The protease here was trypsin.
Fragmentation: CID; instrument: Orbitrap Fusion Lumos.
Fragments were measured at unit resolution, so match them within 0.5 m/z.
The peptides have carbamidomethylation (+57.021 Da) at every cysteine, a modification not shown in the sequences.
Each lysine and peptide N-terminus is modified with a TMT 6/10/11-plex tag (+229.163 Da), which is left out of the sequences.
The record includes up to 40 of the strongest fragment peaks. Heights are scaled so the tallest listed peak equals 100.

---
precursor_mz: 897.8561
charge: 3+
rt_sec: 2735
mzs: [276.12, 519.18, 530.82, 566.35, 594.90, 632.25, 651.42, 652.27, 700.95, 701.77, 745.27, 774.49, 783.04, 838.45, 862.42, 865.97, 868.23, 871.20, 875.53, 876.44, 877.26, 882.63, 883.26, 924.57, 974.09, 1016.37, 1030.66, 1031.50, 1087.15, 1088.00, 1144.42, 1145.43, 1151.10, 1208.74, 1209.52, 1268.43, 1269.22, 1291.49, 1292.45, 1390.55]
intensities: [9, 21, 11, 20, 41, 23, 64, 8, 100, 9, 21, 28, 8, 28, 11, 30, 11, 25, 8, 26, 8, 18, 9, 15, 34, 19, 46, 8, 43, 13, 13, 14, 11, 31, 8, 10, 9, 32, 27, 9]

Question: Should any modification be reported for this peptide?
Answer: No, none.

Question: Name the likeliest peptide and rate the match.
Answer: KTGTTIAGLVFQDGVILGADTR
ID confidence: very strong
Alternative assignments: none

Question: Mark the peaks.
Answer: [(276.12, "y2+"), (519.18, "y5+"), (530.82, "b6++"), (566.35, "b7++"), (594.90, "b8++"), (632.25, "y6+"), (651.42, "b9++"), (700.95, "b10++"), (745.27, "y7+"), (774.49, "b11++"), (838.45, "b12++"), (883.26, "y9-H2O+"), (924.57, "b14++"), (974.09, "y19++ or b15++"), (1016.37, "y10+"), (1030.66, "b16++"), (1087.15, "b17++"), (1144.42, "y11+"), (1151.10, "b19++"), (1208.74, "b20++"), (1291.49, "y12+"), (1292.45, "y12+ 13C"), (1390.55, "y13+")]

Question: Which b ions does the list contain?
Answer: b6, b7, b8, b9, b10, b11, b12, b14, b16, b17, b19 and b20.

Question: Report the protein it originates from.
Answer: Proteasome subunit beta type-10 (PSMB10, P40306), residues 37 to 58.